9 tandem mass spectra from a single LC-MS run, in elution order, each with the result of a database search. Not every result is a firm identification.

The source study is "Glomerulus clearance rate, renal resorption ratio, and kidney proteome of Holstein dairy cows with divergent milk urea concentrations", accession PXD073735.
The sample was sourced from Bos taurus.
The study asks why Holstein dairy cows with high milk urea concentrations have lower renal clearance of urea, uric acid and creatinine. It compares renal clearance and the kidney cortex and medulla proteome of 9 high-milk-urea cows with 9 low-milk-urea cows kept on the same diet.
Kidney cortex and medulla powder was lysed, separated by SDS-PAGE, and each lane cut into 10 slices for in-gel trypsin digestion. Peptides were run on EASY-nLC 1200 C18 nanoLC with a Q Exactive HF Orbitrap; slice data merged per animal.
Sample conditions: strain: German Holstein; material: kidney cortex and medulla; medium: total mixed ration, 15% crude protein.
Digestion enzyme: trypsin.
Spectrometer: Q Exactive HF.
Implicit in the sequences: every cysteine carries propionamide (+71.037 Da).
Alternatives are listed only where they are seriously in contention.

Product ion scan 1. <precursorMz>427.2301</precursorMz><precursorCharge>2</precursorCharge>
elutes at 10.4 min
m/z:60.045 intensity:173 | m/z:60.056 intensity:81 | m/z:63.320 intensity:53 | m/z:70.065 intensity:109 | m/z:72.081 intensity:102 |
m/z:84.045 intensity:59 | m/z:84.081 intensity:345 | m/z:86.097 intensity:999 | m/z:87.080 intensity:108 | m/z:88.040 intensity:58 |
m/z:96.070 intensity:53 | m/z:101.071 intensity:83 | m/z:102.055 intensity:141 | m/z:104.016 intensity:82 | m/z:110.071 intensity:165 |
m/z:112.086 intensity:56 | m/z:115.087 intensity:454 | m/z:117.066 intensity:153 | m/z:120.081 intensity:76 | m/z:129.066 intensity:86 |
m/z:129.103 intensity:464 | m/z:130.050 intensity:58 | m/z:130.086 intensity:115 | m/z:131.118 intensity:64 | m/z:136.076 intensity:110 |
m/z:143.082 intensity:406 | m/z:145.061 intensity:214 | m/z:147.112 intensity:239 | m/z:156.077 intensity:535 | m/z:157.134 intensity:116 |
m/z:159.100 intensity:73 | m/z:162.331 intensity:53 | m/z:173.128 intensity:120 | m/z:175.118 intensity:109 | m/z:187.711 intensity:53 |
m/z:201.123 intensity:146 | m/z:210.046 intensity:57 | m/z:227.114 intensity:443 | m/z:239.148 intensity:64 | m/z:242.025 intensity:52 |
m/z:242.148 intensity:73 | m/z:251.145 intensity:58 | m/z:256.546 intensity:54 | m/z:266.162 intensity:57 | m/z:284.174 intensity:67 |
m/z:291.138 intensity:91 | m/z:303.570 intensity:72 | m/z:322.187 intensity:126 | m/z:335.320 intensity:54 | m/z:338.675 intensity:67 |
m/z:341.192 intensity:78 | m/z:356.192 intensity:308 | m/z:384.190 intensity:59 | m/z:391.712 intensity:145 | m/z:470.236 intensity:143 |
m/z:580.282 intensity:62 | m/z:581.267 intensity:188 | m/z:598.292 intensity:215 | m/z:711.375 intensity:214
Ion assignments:
84.045  immonium E-H2O
84.081  immonium K-NH3
86.097  immonium L/I
101.071  immonium Q
102.055  immonium E
110.071  immonium H
115.087  a2
129.103  y1-H2O
130.086  y1-NH3
143.082  b2
147.112  y1
242.148  internal-LQ
266.162  y2-H2O
284.174  y2
291.138  y5-NH3++
341.192  y3
356.192  y6++
391.712  y7++
470.236  y4
580.282  y5-H2O
581.267  y5-NH3
598.292  y5
711.375  y6
ID: AALQEGHK
ID confidence: confident, 99%
Lower-ranked matches: none
Molecular formula: C36H60N12O12 | Theoretical neutral mass: 852.4454 Da | Measured neutral mass: 852.446 Da | Peptide ends: one end was not made by the enzyme

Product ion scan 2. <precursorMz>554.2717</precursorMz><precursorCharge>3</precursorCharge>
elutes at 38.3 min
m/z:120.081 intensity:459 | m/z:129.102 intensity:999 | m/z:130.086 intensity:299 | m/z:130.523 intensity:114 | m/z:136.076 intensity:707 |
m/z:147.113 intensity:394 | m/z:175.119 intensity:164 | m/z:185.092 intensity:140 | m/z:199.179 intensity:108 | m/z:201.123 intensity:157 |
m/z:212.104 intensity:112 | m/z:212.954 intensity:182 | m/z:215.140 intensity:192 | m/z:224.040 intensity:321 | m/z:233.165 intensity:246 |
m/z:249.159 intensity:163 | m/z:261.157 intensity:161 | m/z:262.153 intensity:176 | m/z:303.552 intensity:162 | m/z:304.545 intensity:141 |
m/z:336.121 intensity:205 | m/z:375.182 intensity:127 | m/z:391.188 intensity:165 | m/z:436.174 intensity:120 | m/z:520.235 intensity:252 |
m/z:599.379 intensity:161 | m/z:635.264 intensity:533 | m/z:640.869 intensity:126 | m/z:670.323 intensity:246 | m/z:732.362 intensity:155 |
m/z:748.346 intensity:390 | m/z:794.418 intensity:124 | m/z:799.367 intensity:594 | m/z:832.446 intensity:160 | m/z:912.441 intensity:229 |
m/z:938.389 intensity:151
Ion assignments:
175.119  y1
262.153  y2
391.188  y3
520.235  y4
635.264  y5
670.323  b6
748.346  y6
799.367  b7
912.441  b8
ID: RQQGAEELLDEESR selected as M+1
ID confidence: confident, 99%
Lower-ranked matches: none
Molecular formula: C66H110N22O28 | Theoretical neutral mass: 1658.7860 Da | Measured neutral mass: 1659.793 Da (M+1 peak)

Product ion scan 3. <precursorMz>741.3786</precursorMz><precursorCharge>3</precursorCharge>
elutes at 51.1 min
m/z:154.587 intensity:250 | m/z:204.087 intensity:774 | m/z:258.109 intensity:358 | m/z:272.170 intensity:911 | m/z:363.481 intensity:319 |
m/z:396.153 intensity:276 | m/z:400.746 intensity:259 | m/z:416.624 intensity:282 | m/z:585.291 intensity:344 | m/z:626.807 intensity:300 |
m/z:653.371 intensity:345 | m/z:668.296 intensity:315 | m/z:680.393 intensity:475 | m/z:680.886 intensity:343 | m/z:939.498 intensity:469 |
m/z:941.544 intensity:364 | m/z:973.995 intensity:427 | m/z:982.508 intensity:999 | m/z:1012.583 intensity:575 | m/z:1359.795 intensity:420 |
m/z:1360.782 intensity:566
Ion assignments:
258.109  b3
272.170  y2
680.393  y12++
941.544  y8
973.995  y18-NH3++
982.508  y18++
1012.583  y9
ID: AGESSNTSQPHLATVQVLEPR selected as M+1
ID confidence: fairly confident, 85%
Lower-ranked matches: none
Molecular formula: C93H153N29O34 | Theoretical neutral mass: 2220.1135 Da | Measured neutral mass: 2221.114 Da (M+1 peak)

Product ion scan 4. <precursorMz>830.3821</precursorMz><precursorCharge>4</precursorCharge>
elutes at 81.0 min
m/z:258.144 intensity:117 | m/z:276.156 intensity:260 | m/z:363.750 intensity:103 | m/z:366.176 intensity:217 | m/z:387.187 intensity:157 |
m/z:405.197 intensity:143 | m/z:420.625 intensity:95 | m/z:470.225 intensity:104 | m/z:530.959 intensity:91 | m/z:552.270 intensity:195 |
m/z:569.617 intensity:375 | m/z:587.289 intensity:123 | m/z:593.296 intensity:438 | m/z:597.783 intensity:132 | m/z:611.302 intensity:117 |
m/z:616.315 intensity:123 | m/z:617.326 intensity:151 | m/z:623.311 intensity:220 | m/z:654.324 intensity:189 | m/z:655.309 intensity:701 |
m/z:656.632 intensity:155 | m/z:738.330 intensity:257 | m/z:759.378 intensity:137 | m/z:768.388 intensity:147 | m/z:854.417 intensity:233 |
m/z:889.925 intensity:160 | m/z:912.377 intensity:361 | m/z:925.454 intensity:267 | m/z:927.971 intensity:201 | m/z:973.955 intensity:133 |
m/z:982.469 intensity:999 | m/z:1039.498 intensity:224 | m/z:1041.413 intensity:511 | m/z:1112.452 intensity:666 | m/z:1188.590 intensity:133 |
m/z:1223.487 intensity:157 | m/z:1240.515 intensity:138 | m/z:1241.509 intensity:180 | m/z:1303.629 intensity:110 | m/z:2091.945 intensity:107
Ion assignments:
258.144  y2-H2O
276.156  y2
366.176  b3
387.187  y3-H2O
405.197  y3
470.225  b8-NH3++
552.270  y4
597.783  b10++
616.315  b5
623.311  y5
654.324  b11++
738.330  y6
759.378  b13-H2O++
768.388  b13++
854.417  b15++
889.925  b16++
912.377  y7
925.454  b17++
973.955  b18-H2O++
1039.498  b19++
1041.413  y8
1112.452  y9
1223.487  y10-NH3
1240.515  y10
1241.509  y10 isotope
ID: HIDIHPENTHILDGN(+0.98)AADLQAECDAFEEK selected as M+1
ID confidence: fairly confident, 90%
Lower-ranked matches: none
Molecular formula: C141H213N39O52S | Theoretical neutral mass: 3316.4942 Da | Measured neutral mass: 3317.499 Da (M+1 peak)

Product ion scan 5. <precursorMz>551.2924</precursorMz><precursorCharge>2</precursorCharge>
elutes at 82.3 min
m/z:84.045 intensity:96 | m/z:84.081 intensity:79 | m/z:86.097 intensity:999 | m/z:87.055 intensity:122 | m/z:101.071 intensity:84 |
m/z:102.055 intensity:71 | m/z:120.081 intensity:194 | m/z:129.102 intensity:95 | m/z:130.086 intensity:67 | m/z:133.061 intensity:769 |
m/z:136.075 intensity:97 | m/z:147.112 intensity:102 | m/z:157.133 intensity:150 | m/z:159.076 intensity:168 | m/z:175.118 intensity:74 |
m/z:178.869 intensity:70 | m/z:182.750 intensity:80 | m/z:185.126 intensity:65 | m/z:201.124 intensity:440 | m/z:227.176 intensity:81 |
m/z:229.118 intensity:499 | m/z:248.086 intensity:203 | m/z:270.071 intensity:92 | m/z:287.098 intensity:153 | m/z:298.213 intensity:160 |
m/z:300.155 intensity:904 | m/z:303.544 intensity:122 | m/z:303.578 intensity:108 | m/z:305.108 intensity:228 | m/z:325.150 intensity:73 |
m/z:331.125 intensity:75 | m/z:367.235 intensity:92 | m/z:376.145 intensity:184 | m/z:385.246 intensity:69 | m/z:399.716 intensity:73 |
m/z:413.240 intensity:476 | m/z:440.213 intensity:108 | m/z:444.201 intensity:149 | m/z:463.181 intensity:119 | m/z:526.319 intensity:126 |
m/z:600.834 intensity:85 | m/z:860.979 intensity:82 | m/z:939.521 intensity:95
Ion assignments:
86.097  immonium L/I
87.055  immonium N
133.061  y1
157.133  internal-LA-CO
159.076  internal-SA
185.126  internal-LA
201.124  a2
227.176  internal-LI
229.118  b2
248.086  y2
287.098  y3-H2O
298.213  internal-LAL
300.155  b3
305.108  y3
331.125  internal-SAGD
376.145  y4
385.246  a4
413.240  b4
463.181  y5
526.319  b5
ID: DLALILSAGDN
ID confidence: confident, 99%
Lower-ranked matches: none
Molecular formula: C47H80N12O18 | Theoretical neutral mass: 1100.5714 Da | Measured neutral mass: 1100.570 Da | Peptide ends: one end was not made by the enzyme

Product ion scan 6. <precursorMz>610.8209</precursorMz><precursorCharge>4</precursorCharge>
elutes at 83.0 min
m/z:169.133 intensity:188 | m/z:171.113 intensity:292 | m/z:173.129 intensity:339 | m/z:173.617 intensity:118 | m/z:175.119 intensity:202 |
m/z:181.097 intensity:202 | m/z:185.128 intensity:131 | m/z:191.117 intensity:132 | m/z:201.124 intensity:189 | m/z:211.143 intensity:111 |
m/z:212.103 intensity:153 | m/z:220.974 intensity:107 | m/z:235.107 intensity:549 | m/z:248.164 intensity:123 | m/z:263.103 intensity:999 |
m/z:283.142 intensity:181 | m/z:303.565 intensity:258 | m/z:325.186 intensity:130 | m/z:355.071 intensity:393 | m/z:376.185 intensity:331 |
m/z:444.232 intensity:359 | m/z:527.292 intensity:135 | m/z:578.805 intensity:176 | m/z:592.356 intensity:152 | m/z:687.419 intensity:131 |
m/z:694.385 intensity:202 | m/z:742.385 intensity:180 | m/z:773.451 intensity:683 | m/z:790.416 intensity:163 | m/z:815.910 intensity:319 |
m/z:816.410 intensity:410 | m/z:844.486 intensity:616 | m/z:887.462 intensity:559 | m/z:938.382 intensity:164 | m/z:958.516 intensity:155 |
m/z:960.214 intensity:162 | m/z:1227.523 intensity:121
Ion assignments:
171.113  b2
248.164  y2
444.232  y7++
527.292  b5
578.805  y10++
790.416  y6
887.462  y7
958.516  y8
ID: GLWGLVNNAGISTPTAPNEWLTK selected as M+1
ID confidence: leaning, 70%
Lower-ranked matches: GLWGLVN(+0.98)NAGISTPTAPNEWLTK (doubtful, 10%); GLWGLVNN(+0.98)AGISTPTAPNEWLTK (doubtful, 10%)
A deamidated peptide is hard to tell from a heavier isotope of the unmodified one.
Measured neutral mass: 2439.254 Da (M+1 peak)

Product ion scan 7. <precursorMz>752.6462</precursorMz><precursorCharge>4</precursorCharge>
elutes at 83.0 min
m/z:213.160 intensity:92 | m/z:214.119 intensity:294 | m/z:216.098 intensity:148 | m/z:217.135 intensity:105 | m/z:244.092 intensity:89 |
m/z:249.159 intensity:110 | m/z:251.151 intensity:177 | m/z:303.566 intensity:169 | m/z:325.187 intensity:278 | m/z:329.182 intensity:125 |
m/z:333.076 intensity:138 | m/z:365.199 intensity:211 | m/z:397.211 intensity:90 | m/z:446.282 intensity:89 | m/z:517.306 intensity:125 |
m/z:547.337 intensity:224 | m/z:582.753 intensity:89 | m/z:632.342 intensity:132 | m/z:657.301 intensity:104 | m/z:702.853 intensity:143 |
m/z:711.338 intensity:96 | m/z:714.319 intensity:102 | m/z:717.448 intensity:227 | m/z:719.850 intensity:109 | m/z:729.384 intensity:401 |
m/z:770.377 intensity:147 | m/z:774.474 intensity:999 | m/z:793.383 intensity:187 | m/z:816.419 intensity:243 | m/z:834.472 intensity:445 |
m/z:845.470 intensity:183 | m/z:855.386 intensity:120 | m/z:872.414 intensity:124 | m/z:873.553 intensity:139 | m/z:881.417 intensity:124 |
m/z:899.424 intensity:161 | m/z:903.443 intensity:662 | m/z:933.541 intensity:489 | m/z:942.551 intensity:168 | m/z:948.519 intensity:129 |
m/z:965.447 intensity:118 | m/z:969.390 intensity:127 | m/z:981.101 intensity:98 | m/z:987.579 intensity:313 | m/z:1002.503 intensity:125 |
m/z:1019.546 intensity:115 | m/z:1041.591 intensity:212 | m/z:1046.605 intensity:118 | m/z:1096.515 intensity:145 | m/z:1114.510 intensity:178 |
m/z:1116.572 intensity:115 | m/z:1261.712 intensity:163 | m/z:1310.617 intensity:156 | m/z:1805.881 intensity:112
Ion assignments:
214.119  internal-VGG
249.159  a2
325.187  internal-PVQ
329.182  internal-GGIT
547.337  y5
657.301  b5
711.338  b12-NH3++
717.448  y7
719.850  b12++
770.377  b6
774.474  y8
872.414  b15++
873.553  y9
881.417  b7-H2O
899.424  b7
948.519  y26+++
987.579  y10
1096.515  b9-H2O
1114.510  b9
1310.617  b11
ID: YLHENLEQSPVQYAAYINVGGITSVIK selected as M+1
ID confidence: confident, 99%
Lower-ranked matches: none
Molecular formula: C137H212N34O42 | Theoretical neutral mass: 3005.5498 Da | Measured neutral mass: 3006.556 Da (M+1 peak)

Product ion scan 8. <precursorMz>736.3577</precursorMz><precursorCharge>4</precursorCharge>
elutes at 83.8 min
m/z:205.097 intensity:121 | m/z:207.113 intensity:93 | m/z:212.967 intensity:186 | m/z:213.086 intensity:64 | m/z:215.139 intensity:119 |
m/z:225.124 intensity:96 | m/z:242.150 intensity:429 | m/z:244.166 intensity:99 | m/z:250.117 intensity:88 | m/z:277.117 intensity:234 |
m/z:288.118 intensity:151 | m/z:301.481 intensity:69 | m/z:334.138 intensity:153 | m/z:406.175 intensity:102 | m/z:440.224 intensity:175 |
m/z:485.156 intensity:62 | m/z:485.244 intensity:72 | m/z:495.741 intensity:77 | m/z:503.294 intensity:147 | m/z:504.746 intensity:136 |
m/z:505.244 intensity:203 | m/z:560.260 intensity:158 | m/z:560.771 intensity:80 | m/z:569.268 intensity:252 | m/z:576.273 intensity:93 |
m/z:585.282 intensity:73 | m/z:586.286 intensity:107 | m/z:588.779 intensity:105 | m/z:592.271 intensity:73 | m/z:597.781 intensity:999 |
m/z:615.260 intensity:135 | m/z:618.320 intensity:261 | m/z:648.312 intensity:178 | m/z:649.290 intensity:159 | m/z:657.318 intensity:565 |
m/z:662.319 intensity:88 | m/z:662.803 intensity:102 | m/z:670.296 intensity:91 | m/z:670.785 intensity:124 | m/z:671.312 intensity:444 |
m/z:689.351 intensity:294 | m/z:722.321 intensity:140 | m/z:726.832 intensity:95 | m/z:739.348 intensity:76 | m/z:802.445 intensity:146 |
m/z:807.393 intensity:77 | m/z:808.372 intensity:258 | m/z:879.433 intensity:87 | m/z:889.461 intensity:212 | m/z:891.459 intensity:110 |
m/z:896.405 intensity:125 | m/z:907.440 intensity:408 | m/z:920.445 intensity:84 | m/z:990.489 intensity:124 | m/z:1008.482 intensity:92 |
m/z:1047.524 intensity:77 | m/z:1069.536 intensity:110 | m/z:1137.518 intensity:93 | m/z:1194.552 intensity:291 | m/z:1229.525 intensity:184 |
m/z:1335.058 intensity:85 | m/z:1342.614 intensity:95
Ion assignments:
250.117  a2
406.175  b3
503.294  y4
505.244  b4
576.273  b5
618.320  y5
689.351  y6
722.321  b6-NH3
739.348  b6
802.445  y7
889.461  y8
ID: NYQVAYPDCSPVMILSEASLADLNTR selected as M+1
ID confidence: fairly confident, 90%
Lower-ranked matches: none
Molecular formula: C127H201N33O43S2 | Theoretical neutral mass: 2940.3997 Da | Measured neutral mass: 2941.402 Da (M+1 peak)

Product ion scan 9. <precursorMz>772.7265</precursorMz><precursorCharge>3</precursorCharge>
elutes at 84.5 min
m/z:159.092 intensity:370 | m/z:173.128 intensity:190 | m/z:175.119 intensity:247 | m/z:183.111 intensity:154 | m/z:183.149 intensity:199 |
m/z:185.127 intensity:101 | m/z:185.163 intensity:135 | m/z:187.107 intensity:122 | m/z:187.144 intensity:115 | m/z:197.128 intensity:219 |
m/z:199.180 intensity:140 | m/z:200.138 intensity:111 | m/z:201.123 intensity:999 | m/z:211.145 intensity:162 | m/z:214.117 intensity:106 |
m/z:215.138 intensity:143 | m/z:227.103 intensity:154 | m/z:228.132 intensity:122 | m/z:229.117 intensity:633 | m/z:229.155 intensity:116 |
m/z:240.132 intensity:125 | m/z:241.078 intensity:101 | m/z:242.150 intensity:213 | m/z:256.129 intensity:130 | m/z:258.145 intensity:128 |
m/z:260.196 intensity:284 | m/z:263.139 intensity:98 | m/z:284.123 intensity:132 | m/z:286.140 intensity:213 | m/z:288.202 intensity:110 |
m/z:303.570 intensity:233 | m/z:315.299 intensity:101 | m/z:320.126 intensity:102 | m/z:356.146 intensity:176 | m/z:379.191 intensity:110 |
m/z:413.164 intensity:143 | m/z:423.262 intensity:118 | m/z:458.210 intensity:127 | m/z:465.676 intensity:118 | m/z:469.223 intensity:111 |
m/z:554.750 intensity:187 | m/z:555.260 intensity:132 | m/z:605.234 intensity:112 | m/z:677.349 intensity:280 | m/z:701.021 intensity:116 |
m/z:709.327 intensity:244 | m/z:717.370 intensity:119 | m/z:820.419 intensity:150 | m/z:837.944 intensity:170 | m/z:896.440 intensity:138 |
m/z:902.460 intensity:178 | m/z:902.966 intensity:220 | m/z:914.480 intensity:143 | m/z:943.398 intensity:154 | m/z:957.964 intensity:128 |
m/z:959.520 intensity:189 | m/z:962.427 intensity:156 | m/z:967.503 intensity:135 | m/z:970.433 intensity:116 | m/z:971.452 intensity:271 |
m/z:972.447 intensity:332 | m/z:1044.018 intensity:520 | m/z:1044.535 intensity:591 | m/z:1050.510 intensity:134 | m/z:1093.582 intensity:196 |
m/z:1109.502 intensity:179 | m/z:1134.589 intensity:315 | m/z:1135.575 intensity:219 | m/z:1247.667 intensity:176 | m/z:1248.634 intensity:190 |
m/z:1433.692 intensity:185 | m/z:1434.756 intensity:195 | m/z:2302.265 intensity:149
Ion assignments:
159.092  immonium W
201.123  a2
229.117  b2
258.145  a3
260.196  y2
284.123  internal-EGP
286.140  b3
356.146  internal-PEE
413.164  internal-EGPE
423.262  y3
677.349  y16+++
717.370  y11++
837.944  y13++
902.460  y14++
902.966  y14++ isotope
1044.018  y17++
1050.510  b9-H2O
1134.589  y9
1247.667  y10
ID: VEGPEEIQWLSDKFSFYLK selected as M+1
ID confidence: confident, 99%
Lower-ranked matches: none
Molecular formula: C110H159N23O32 | Theoretical neutral mass: 2314.1522 Da | Measured neutral mass: 2315.158 Da (M+1 peak)